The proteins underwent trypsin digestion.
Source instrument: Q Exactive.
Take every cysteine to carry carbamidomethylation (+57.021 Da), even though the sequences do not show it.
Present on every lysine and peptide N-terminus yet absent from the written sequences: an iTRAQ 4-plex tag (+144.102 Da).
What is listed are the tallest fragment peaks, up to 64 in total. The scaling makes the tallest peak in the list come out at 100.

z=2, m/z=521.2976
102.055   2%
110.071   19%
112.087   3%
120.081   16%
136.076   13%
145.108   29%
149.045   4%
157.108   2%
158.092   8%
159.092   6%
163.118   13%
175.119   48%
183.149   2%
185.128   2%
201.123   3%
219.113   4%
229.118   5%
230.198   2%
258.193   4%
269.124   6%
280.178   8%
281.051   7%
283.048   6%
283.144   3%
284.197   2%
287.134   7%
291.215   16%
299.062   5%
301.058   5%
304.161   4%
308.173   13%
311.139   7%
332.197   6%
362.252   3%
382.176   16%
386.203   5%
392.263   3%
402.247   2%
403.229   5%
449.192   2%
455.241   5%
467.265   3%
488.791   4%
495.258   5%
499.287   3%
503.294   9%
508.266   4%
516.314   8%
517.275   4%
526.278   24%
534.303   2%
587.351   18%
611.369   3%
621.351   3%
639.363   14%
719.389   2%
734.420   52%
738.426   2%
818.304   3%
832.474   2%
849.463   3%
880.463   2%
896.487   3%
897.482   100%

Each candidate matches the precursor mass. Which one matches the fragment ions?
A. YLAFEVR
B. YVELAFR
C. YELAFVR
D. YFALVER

Which one? D, YFALVER. Per candidate, the matched b and y ions number 5 for A, 3 for B, 3 for C and 11 for D.

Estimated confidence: confident
Interpreted peaks: immonium E (102.055) | immonium R-17 (112.087) | immonium F (120.081) | immonium Y (136.076) | intact tag (145.108) | y1-18 (157.108) | y1-17 (158.092) | y1 (175.119) | internal AL (185.128) | internal VE-28 (201.123) | internal FA (219.113) | internal VE (229.118) | a1 (280.178) | internal ALV (284.197) | y2-17 (287.134) | y2 (304.161) | b1 (308.173) | internal FAL (332.197) | y3-17 (386.203) | y3 (403.229) | b2 (455.241) | y4-17 (499.287) | b3-18 (508.266) | y4 (516.314) | b3 (526.278) | y5 (587.351) | a4 (611.369) | b4-18 (621.351) | b4 (639.363) | y6 (734.420) | b5 (738.426) | b6-18 (849.463)